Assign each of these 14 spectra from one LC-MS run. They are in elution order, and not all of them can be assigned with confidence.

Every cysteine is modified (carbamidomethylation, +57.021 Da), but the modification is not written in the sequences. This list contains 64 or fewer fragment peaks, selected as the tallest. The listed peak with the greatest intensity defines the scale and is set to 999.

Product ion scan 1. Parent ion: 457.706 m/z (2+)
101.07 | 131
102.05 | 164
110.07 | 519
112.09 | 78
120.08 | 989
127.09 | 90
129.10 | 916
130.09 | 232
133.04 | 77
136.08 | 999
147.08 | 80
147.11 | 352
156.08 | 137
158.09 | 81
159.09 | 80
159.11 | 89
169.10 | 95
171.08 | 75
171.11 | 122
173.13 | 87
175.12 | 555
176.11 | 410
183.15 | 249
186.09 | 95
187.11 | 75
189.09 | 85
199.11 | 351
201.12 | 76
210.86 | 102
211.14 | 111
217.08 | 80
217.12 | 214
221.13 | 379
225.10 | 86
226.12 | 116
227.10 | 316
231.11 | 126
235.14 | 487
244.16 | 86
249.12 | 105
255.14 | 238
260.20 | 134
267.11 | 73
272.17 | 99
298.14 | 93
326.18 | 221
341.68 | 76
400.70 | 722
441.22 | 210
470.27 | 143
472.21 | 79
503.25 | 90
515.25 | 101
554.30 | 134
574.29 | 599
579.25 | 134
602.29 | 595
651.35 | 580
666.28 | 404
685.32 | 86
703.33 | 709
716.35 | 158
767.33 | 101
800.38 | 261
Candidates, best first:
1) FTSGAEM[+15.9949]R (75%)
Annotation:
y1: 175.12
y5: 579.25
y6: 666.28
y7: 767.33
b2: 249.12
y1-17: 158.09
y5-64: 515.25
y6-64: 602.29
y7-64: 703.33
b2-18: 231.11
a2: 221.13
imm E: 102.05
imm R-17: 112.09
imm F: 120.08

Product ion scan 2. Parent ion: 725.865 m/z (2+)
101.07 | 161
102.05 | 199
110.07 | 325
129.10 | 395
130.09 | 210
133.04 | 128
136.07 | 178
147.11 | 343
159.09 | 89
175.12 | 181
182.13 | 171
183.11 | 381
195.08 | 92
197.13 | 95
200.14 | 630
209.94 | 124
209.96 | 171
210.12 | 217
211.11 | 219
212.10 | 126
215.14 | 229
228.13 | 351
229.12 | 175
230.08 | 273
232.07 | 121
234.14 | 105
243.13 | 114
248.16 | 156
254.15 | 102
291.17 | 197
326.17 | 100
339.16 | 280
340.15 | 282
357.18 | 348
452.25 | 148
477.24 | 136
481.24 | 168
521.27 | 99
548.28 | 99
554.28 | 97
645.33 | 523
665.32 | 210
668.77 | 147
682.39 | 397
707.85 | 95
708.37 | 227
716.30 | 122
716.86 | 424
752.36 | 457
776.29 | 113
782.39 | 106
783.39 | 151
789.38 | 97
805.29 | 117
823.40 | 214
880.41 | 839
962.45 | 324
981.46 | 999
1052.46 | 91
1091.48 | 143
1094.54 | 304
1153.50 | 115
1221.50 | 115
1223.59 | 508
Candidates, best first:
1) QVELTGASGSCITK (99%)
Explained intensity: 59%
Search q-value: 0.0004
Annotation:
y1: 147.11
y2: 248.16
y4: 521.27
y6: 665.32
y7: 752.36
y8: 823.40
y9: 880.41
y10: 981.46
y11: 1094.54
y12: 1223.59
b2: 228.13
b3: 357.18
y1-18: 129.10
y1-17: 130.09
b2-18: 210.12
b2-17: 211.11
b3-18: 339.16
b3-17: 340.15
b4-18: 452.25
b5-17: 554.28
a1: 101.07
a2: 200.14
precursor-18^2: 716.86
internal-LT-18: 197.13
internal-LT: 215.14
internal-VE: 229.12
internal-EL: 243.13
imm E: 102.05
imm C(cam): 133.04

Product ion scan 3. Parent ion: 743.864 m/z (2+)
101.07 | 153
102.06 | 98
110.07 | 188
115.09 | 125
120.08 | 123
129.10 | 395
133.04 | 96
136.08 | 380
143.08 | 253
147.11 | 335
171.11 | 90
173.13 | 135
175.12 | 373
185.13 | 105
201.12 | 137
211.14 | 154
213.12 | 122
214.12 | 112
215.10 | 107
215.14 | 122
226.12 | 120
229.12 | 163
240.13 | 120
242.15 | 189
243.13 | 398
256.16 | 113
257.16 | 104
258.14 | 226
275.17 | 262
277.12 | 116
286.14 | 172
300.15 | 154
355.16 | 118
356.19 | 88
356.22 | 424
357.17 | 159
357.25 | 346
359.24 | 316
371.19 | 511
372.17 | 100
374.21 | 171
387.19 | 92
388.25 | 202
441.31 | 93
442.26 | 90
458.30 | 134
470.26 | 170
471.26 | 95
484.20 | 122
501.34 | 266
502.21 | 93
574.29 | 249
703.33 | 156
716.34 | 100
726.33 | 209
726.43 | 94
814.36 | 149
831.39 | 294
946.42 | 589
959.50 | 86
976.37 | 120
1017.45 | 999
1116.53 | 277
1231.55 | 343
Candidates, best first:
1) AALDVADQEAEAQR (99%)
Explained intensity: 42%
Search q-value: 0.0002
Annotation:
y1: 175.12
y3: 374.21
y5: 574.29
y6: 703.33
y7: 831.39
y8: 946.42
y9: 1017.45
y10: 1116.53
y11: 1231.55
b2: 143.08
b3: 256.16
b4: 371.19
b5: 470.26
y7-17: 814.36
a2: 115.09
a5: 442.26
internal-DVA: 286.14
internal-ALD: 300.15
imm Q: 101.07
imm E: 102.06

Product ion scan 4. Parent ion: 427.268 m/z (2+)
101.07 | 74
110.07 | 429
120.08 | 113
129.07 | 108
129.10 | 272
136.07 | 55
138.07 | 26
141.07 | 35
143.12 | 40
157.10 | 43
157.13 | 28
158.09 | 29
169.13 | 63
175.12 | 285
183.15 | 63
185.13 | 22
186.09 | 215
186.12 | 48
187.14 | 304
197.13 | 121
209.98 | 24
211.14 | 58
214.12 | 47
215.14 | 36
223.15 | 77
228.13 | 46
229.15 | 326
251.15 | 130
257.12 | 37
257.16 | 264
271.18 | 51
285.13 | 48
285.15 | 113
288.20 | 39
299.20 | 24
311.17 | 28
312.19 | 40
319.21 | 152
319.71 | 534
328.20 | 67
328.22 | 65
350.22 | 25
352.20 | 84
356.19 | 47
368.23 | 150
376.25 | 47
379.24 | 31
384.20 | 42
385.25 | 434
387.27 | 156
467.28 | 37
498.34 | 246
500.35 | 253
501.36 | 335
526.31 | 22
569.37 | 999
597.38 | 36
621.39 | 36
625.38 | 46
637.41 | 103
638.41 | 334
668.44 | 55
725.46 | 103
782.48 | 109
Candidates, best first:
1) AGGVAIPLR (99%)
Explained intensity: 42%
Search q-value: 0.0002
Annotation:
y1: 175.12
y2: 288.20
y3: 385.25
y4: 498.34
y5: 569.37
y6: 668.44
y7: 725.46
y8: 782.48
b2: 129.07
b3: 186.09
b4: 285.15
b5: 356.19
y2-17: 271.18
y3-17: 368.23
a2: 101.07
a3: 158.09
a4: 257.16
a5: 328.20
internal-GGV: 214.12
internal-GVA: 228.13

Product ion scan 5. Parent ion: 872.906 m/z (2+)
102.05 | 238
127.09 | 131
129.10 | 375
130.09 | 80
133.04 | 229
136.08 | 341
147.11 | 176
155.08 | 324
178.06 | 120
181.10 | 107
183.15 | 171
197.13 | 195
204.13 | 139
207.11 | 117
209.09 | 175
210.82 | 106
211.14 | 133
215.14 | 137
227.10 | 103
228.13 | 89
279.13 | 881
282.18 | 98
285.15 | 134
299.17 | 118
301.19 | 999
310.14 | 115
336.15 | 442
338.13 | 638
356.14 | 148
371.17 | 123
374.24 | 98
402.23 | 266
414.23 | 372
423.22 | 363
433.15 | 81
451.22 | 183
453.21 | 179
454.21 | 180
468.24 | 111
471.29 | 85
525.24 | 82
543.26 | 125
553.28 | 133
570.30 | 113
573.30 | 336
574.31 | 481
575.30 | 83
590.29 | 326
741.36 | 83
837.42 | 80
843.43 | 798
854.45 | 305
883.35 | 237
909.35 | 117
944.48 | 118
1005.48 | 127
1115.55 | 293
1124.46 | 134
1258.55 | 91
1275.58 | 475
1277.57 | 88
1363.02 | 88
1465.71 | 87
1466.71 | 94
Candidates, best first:
1) EPEICGNTPGVGMTPGK picked at isotope +1 (99%)
Explained intensity: 45%
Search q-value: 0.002
Annotation:
y1: 147.11
y2: 204.13
y3: 301.19
y4: 402.23
y6: 590.29
y9: 843.43
y10: 944.48
y12: 1115.55
y13: 1275.58
b2: 227.10
b3: 356.14
y1-18: 129.10
y1-17: 130.09
y13-17: 1258.55
b2-18: 209.09
b3-18: 338.13
b4-18: 451.22
b8-18: 883.35
a1: 102.05
internal-CGNT: 433.15
internal-PGVGMT: 543.26
imm C(cam): 133.04

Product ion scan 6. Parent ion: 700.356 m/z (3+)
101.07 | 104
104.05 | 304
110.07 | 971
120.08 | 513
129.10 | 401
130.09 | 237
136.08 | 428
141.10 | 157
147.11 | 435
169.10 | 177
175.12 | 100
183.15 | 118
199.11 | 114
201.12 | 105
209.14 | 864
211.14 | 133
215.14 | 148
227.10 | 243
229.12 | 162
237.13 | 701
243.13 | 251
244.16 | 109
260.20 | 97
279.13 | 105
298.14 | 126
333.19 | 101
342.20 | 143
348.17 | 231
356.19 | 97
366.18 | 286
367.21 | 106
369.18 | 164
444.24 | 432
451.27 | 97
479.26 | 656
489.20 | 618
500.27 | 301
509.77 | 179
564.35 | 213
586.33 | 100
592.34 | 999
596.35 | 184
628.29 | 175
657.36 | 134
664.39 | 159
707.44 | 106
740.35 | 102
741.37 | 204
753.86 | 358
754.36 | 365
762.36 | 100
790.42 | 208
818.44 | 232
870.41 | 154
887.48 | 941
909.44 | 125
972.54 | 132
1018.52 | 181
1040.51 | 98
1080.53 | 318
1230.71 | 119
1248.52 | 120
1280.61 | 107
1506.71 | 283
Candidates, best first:
1) HVEIIPEFDMPGHGHAAIK picked at isotope +1 (99%)
Explained intensity: 77%
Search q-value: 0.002
Annotation:
y1: 147.11
y2: 260.20
y6: 596.35
y7^2: 367.21
y8: 790.42
y9: 887.48
y9^2: 444.24
y10: 1018.52
y10^2: 509.77
y12: 1280.61
y14: 1506.71
y14^2: 753.86
b2: 237.13
b3: 366.18
b4: 479.26
b5: 592.34
b7: 818.44
b9: 1080.53
y1-18: 129.10
y1-17: 130.09
b3-18: 348.17
a2: 209.14
a4: 451.27
a5: 564.35
internal-IP-28: 183.15
internal-PE-28: 199.11
internal-VE-28: 201.12
internal-IP: 211.14
internal-EI-28: 215.14
internal-PE: 227.10
internal-VE: 229.12
internal-EI: 243.13
internal-VEI: 342.20
internal-PEFD: 489.20
imm M: 104.05
imm H: 110.07
imm F: 120.08
y14^2 13C: 754.36

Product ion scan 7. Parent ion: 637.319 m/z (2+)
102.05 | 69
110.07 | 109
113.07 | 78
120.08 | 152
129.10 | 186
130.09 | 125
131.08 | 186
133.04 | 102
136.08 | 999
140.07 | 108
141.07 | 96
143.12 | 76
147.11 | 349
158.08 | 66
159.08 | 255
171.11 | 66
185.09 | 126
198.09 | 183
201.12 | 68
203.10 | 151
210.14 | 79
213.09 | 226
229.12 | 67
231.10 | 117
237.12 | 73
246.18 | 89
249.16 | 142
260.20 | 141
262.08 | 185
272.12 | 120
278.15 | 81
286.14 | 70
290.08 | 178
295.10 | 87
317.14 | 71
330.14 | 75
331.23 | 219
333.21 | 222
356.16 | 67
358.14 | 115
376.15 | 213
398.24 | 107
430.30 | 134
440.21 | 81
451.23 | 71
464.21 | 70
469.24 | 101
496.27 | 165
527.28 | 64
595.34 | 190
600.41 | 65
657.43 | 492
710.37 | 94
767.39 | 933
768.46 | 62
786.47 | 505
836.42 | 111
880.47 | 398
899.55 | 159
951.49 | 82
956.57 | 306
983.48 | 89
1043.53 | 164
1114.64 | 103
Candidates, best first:
1) ETYLGDVYSVK (99%)
Explained intensity: 47%
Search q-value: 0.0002
Annotation:
y1: 147.11
y2: 246.18
y3: 333.21
y4: 496.27
y5: 595.34
y6: 710.37
y7: 767.39
y8: 880.47
y9: 1043.53
b2: 231.10
y1-18: 129.10
y1-17: 130.09
b2-18: 213.09
b3-18: 376.15
a1: 102.05
a2: 203.10
internal-LG-28: 143.12
internal-LG: 171.11
internal-GDV: 272.12
internal-LGD: 286.14
imm Y: 136.08

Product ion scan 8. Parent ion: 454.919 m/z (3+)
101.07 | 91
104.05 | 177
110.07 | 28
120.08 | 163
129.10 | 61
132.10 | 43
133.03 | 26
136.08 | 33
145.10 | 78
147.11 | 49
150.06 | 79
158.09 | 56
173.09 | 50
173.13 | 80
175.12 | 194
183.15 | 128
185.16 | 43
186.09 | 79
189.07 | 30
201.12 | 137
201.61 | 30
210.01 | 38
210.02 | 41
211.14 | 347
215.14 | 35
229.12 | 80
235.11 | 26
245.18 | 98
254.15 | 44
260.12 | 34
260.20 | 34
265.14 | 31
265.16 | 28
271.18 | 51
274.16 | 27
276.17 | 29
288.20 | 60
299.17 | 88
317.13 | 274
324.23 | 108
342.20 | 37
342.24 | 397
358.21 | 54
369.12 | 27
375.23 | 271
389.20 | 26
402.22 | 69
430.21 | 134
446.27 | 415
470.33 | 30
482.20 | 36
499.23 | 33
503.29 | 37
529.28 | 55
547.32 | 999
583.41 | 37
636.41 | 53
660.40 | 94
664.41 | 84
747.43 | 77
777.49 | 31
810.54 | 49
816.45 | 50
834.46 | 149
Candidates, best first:
1) MGQIVSSITASLR (99%)
Explained intensity: 62%
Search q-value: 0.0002
Annotation:
y1: 175.12
y2: 288.20
y3: 375.23
y4: 446.27
y5: 547.32
y5^2: 274.16
y6: 660.40
y7: 747.43
y8: 834.46
b2: 189.07
b3: 317.13
b4: 430.21
b5: 529.28
y1-17: 158.09
y2-17: 271.18
y3-17: 358.21
y5-18^2: 265.16
y8-18: 816.45
a4: 402.22
internal-TA-28: 145.10
internal-TA: 173.09
internal-SI-28: 173.13
internal-GQ: 186.09
internal-SI: 201.12
internal-IT: 215.14
internal-TAS: 260.12
internal-GQI: 299.17
internal-SSIT: 389.20
imm Q: 101.07
imm M: 104.05

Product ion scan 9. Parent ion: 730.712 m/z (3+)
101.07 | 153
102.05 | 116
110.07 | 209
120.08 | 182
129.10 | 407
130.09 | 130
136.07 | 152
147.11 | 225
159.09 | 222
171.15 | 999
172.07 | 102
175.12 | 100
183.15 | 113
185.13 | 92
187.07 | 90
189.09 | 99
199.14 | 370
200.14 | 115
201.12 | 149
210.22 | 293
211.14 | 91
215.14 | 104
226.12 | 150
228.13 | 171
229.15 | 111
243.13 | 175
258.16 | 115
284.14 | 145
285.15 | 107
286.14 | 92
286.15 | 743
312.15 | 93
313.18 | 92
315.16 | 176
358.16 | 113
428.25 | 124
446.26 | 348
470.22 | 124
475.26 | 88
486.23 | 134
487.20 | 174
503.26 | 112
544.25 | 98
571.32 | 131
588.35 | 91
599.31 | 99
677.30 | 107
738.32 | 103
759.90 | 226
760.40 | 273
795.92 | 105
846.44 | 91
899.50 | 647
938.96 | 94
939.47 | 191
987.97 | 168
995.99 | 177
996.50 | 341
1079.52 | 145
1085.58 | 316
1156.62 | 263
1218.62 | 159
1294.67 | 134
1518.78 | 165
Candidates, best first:
1) VVNGETAPQHAWPWQISLR picked at isotope +1 (85%)
Explained intensity: 42%
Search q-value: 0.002
Annotation:
y1: 175.12
y7: 899.50
y8: 1085.58
y9: 1156.62
y12: 1518.78
y12^2: 759.90
y16^2: 938.96
y17^2: 995.99
b2: 199.14
b3: 313.18
a2: 171.15
internal-WPW: 470.22
imm Q: 101.07
imm E: 102.05
imm H: 110.07
imm W: 159.09
y12^2 13C: 760.40
y16^2 13C: 939.47
y17^2 13C: 996.50

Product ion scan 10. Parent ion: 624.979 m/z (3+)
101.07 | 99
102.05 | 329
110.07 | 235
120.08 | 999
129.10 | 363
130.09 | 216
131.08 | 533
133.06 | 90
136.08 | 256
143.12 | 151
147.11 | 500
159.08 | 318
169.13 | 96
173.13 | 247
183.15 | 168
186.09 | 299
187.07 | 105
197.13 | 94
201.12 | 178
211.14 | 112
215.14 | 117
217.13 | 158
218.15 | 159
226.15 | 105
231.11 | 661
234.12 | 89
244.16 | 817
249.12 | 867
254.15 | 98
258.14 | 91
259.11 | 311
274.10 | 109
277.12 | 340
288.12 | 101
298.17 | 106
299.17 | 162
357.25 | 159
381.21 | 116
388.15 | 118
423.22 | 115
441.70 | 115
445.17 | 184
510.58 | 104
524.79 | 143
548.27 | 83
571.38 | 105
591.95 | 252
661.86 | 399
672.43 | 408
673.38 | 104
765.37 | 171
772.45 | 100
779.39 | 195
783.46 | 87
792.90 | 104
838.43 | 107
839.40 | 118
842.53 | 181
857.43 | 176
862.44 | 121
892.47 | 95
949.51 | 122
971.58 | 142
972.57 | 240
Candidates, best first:
1) VPFHEFSHLLQDFEK (90%)
Explained intensity: 28%
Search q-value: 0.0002
Annotation:
y1: 147.11
y3: 423.22
y6: 779.39
y7: 892.47
y12^2: 765.37
y12^3: 510.58
y14^3: 591.95
b2: 197.13
y1-18: 129.10
y1-17: 130.09
y2-18: 258.14
a2: 169.13
imm Q: 101.07
imm E: 102.05
imm H: 110.07
imm F: 120.08

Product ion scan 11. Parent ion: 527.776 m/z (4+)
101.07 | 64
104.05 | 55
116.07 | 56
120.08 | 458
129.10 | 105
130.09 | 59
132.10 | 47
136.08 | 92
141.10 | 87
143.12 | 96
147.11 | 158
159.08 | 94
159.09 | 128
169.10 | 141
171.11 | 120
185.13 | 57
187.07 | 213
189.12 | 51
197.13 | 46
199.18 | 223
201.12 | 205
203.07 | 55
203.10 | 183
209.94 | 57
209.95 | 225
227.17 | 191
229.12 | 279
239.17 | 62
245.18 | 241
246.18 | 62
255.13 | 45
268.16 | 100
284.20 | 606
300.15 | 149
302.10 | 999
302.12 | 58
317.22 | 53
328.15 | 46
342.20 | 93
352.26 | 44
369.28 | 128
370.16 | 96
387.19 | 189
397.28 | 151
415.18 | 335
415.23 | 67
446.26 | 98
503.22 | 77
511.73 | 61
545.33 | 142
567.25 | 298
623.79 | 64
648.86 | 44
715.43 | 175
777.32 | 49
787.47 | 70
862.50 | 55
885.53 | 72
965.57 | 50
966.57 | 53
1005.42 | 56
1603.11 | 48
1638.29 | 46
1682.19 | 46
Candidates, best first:
1) SDGGVHSHIDQLFGLVEAVK (99%)
Explained intensity: 26%
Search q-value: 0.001
Annotation:
y1: 147.11
y2: 246.18
y3: 317.22
y4: 446.26
y5: 545.33
y7: 715.43
y8: 862.50
b2: 203.07
b8: 777.32
b10^2: 503.22
b11^2: 567.25
b12^2: 623.79
y1-18: 129.10
y1-17: 130.09
internal-VEA: 300.15
internal-LVE: 342.20
imm Q: 101.07
imm F: 120.08

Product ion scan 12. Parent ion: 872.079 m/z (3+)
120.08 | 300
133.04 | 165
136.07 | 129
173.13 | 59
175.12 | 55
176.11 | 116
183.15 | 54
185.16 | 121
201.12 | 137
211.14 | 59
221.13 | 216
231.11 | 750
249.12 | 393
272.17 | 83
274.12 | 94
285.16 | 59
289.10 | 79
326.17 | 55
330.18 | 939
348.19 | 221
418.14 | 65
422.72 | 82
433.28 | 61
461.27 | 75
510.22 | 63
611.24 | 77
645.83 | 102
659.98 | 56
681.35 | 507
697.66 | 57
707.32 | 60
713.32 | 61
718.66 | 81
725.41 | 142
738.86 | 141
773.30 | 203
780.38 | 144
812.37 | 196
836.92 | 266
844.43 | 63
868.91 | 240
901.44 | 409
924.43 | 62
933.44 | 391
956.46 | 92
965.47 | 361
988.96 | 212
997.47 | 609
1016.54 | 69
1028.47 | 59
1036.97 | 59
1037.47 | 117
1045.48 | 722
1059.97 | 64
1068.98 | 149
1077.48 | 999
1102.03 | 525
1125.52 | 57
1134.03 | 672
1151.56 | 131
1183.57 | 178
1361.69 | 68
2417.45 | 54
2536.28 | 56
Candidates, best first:
1) FTVLCQELM[+15.9949]N[+0.9840]AFVAEGQSSGRPR (90%)
Explained intensity: 85%
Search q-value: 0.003
Annotation:
y1: 175.12
y2: 272.17
y6^2: 330.18
y8: 844.43
y8^2: 422.72
y12^2: 645.83
y13: 1361.69
y13^2: 681.35
y14^2: 738.86
y15^2: 812.37
y16^2: 868.91
y17^2: 933.44
y18^2: 997.47
y19^2: 1077.48
y20^2: 1134.03
y21^2: 1183.57
b2: 249.12
b3: 348.19
b4: 461.27
y15-64^2: 780.38
y16-64^2: 836.92
y17-64^2: 901.44
y17-18^2: 924.43
y18-64^2: 965.47
y18-17^2: 988.96
y19-64^2: 1045.48
y19-17^2: 1068.98
y20-64^2: 1102.03
y20-17^2: 1125.52
y21-64^2: 1151.56
b2-18: 231.11
a2: 221.13
a4: 433.28
internal-TV-28: 173.13
internal-TV: 201.12
internal-LC: 274.12
internal-CQ: 289.10
internal-CQE: 418.14
imm F: 120.08
imm C(cam): 133.04

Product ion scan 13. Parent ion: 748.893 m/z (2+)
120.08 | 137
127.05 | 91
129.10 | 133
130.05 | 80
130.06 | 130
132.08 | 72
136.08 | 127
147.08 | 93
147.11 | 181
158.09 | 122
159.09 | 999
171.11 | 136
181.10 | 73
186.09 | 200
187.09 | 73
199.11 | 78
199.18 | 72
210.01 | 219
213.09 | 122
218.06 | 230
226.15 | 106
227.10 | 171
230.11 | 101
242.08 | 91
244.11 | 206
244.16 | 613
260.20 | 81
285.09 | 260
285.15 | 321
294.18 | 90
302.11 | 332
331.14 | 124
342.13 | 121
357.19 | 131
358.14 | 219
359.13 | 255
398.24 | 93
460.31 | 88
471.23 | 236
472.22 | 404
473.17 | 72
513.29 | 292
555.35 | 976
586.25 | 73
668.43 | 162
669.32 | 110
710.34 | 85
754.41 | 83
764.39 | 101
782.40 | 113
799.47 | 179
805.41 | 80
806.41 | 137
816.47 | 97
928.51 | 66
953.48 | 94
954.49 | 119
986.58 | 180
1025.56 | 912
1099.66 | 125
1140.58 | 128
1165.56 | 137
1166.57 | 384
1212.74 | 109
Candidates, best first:
1) LGWDPEMIPTLPK (99%)
Explained intensity: 61%
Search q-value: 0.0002
Annotation:
y1: 147.11
y2: 244.16
y5: 555.35
y6: 668.43
y7: 799.47
y8: 928.51
y9: 1025.56
y9^2: 513.29
y10: 1140.58
b2: 171.11
b3: 357.19
b4: 472.22
y1-18: 129.10
y2-18: 226.15
internal-PT-18: 181.10
internal-PT: 199.11
internal-DP: 213.09
internal-PE: 227.10
internal-GW: 244.11
internal-WD: 302.11
internal-DPE: 342.13
internal-PEM: 358.14
internal-GWD: 359.13
internal-PEMI: 471.23
internal-DPEM: 473.17
internal-PEMIPT: 669.32
imm W: 159.09

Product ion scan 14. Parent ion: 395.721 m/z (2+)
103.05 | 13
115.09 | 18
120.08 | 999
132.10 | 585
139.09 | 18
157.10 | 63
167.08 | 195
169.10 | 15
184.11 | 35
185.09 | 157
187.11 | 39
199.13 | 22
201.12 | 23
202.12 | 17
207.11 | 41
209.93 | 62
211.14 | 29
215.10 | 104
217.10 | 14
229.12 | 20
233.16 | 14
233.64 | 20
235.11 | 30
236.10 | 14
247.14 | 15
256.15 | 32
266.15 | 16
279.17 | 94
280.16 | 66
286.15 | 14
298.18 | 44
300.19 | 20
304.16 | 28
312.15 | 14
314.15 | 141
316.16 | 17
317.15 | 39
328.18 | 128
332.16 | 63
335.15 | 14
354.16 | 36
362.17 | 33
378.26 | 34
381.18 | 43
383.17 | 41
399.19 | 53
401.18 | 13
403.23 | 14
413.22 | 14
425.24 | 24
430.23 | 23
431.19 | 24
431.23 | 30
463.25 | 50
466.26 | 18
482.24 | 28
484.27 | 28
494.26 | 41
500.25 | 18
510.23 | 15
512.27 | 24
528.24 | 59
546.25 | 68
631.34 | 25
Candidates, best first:
1) VDLPSFL (90%)
Explained intensity: 75%
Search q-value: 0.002
Annotation:
y1: 132.10
y2: 279.17
y4: 463.25
b2: 215.10
b3: 328.18
b4: 425.24
b5: 512.27
b5-18: 494.26
a2: 187.11
a3: 300.19
a5: 484.27
internal-PS-28: 157.10
internal-PS-18: 167.08
internal-PS: 185.09
internal-DL-28: 201.12
internal-SF-28: 207.11
internal-LP: 211.14
internal-SF-18: 217.10
internal-DL: 229.12
internal-SF: 235.11
internal-LPS-18: 280.16
internal-LPS: 298.18
internal-PSF-18: 314.15
internal-PSF: 332.16
imm F: 120.08

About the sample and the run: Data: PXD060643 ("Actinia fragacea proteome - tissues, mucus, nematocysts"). Material from Actinia fragacea was analysed. Sample conditions: extract: SDT buffer protein extract, trypsin digest. Enzyme used for proteolysis: trypsin. The peptides were measured on Q Exactive HF.